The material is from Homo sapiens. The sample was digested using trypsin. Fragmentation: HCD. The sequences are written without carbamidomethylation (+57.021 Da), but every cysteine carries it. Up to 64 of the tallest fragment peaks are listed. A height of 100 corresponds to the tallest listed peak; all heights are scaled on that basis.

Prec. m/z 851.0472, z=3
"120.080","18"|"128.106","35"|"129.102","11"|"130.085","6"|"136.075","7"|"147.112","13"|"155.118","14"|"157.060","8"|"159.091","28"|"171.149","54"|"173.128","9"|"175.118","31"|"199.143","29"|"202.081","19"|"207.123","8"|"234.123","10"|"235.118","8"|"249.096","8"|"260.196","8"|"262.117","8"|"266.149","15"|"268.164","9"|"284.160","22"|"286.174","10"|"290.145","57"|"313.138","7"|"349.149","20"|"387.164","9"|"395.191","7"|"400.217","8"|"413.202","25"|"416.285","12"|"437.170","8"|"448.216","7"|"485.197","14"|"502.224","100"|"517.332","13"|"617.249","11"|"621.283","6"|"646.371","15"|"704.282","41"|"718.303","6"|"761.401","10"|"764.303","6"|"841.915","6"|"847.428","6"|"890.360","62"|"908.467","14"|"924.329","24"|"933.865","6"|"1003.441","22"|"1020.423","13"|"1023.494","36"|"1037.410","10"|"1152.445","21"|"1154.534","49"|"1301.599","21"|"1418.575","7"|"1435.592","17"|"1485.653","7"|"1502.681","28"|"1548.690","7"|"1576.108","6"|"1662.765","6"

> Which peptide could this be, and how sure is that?
[Acetyl]-LQEVPHEGPMCDLLWSDPDDR, probability 0.99

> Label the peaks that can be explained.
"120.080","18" [unknown]|"128.106","35" [a1]|"129.102","11" [unknown]|"130.085","6" [unknown]|"136.075","7" [unknown]|"147.112","13" [unknown]|"155.118","14" [unknown]|"157.060","8" [unknown]|"159.091","28" [imm. W]|"171.149","54" [unknown]|"173.128","9" [unknown]|"175.118","31" [y1]|"199.143","29" [unknown]|"202.081","19" [unknown]|"207.123","8" [internal-PH-CO]|"234.123","10" [unknown]|"235.118","8" [internal-PH]|"249.096","8" [unknown]|"260.196","8" [unknown]|"262.117","8" [unknown]|"266.149","15" [b2-H2O]|"268.164","9" [unknown]|"284.160","22" [b2]|"286.174","10" [unknown]|"290.145","57" [y2]|"313.138","7" [unknown]|"349.149","20" [unknown]|"387.164","9" [y3-H2O]|"395.191","7" [b3-H2O]|"400.217","8" [unknown]|"413.202","25" [b3]|"416.285","12" [unknown]|"437.170","8" [y7-NH3(2+)]|"448.216","7" [unknown]|"485.197","14" [y4-NH3]|"502.224","100" [y4]|"517.332","13" [unknown]|"617.249","11" [y5]|"621.283","6" [unknown]|"646.371","15" [unknown]|"704.282","41" [y6]|"718.303","6" [b12(2+)]|"761.401","10" [unknown]|"764.303","6" [unknown]|"841.915","6" [unknown]|"847.428","6" [unknown]|"890.360","62" [y7]|"908.467","14" [unknown]|"924.329","24" [unknown]|"933.865","6" [unknown]|"1003.441","22" [y8]|"1020.423","13" [y17(2+)]|"1023.494","36" [unknown]|"1037.410","10" [unknown]|"1152.445","21" [unknown]|"1154.534","49" [unknown]|"1301.599","21" [unknown]|"1418.575","7" [b12-NH3]|"1435.592","17" [b12]|"1485.653","7" [unknown]|"1502.681","28" [unknown]|"1548.690","7" [b13]|"1576.108","6" [unknown]|"1662.765","6" [unknown]

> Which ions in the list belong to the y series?
y1, y2, y4, y5, y6, y7, y8 and y17.

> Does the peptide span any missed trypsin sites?
Zero missed sites.

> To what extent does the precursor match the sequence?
+1.7 ppm, based on a calculated m/z of 851.0458.

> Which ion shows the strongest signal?
m/z 502.224: y4, the last 4 residues (PDDR), charge 1+.